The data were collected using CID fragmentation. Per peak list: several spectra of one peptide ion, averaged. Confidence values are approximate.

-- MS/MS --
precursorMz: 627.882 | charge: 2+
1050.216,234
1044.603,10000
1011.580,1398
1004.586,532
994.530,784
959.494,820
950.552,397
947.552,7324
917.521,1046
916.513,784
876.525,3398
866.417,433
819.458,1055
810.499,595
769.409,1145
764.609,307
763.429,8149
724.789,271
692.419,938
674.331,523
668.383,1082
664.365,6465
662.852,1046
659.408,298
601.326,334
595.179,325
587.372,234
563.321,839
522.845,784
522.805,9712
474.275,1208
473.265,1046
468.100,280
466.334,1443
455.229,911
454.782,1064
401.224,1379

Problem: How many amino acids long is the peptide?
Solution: It has 11 residues.

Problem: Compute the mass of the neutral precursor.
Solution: A neutral mass of 1253.749 Da follows from (m/z − 1.00728) × 2.

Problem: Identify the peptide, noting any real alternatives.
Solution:
#1 PLPALVTYRPK | 99%

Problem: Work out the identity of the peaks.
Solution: y8^2+ at 474.275, y9^2+ at 522.805, y4 at 563.321, y5 at 664.365, b7 at 692.419, y6 at 763.429, y8 at 947.552, b9 at 1011.580, y9 at 1044.603

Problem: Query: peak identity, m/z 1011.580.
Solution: Peak m/z 1011.580 -> b9: the first 9 residues (PLPALVTYR), charge 1+.

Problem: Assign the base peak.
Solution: m/z: 1044.603 | Ion: y9 | Description: the last 9 residues (PALVTYRPK), charge 1+